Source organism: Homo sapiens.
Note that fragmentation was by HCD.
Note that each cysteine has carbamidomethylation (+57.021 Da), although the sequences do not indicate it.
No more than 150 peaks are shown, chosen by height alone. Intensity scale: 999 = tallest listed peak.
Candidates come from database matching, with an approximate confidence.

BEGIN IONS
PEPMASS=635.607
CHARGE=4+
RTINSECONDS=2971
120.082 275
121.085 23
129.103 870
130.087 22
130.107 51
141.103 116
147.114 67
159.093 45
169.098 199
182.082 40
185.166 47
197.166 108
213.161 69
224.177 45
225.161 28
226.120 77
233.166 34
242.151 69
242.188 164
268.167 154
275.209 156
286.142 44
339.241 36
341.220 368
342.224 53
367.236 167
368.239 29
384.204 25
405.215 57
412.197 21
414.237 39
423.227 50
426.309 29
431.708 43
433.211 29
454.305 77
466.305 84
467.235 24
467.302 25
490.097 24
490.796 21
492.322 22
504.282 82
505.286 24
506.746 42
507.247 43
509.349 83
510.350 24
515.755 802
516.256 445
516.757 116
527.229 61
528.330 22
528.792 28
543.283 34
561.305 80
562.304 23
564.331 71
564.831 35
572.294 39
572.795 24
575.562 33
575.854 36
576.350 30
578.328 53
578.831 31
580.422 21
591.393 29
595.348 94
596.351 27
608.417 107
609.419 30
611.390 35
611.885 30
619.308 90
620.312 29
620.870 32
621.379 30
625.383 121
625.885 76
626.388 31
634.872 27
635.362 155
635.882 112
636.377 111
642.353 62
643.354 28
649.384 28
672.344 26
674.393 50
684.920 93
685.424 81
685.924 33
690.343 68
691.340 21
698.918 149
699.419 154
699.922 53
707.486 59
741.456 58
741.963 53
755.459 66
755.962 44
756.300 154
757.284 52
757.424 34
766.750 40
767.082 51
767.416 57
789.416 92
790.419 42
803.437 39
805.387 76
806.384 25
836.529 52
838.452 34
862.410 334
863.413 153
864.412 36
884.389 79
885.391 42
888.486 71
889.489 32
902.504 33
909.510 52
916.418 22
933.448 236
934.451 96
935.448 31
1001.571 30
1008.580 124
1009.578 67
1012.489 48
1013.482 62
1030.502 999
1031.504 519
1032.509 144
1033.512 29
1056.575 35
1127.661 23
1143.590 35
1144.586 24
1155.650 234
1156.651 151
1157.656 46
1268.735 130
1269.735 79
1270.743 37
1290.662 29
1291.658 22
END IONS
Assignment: KIPAVVVEKDAVFIPAGWDNDKK
Match probability: 0.99
Modified residues: none | Formula: C118H187N29O33 | Bonds covered: 17 of 22 | Protein's organism: Homo sapiens | Measured neutral mass: 2538.399 Da | Residues the ladder does not order: K1-I2, A4-V5, K9-A11, N20-D21
Matched peaks:
120.082	imm F
121.085	imm F M+1
129.103	y1-H2O
130.087	y1-NH3
130.107	y1-H2O M+1
141.103	int PA-CO
147.114	y1
159.093	imm W
169.098	int PA
224.177	b2-H2O
225.161	b2-NH3
226.120	int PAG
242.188	b2
268.167	int PAV
275.209	y2
286.142	int DAV
339.241	b3
367.236	int PAVV
368.239	int PAVV M+1
414.237	int KDAV
431.708	y7(2+)
433.211	int DAVF
466.305	int PAVVV
492.322	b5-NH3
504.282	y4
505.286	y4 M+1
506.746	y9-H2O(2+)
507.247	y9-H2O(2+) M+1
509.349	b5
510.350	b5 M+1
515.755	y9(2+)
516.256	y9(2+) M+1
516.757	y9(2+) M+2
527.229	int PAGWD
572.294	y10(2+)
572.795	y10(2+) M+1
575.854	b11(2+)
580.422	a6
591.393	b6-NH3
595.348	int PAVVVE
596.351	int PAVVVE M+1
608.417	b6
609.419	b6 M+1
619.308	y5
620.312	y5 M+1
625.383	b12(2+)
625.885	b12(2+) M+1
626.388	b12(2+) M+2
698.918	b13(2+)
699.419	b13(2+) M+1
699.922	b13(2+) M+2
707.486	b7
755.459	b14(2+)
755.962	b14(2+) M+1
766.750	y21(3+)
767.082	y21(3+) M+1
767.416	y21(3+) M+2
805.387	y6
806.384	y6 M+1
836.529	b8
862.410	y7
863.413	y7 M+1
864.412	y7 M+2
916.418	y8-NH3
933.448	y8
934.451	y8 M+1
935.448	y8 M+2
1012.489	y9-H2O
1013.482	y9-NH3
1030.502	y9
1031.504	y9 M+1
1032.509	y9 M+2
1033.512	y9 M+3
1056.575	y19-H2O(2+)
1143.590	y10
1144.586	y10 M+1
1290.662	y11
1291.658	y11 M+1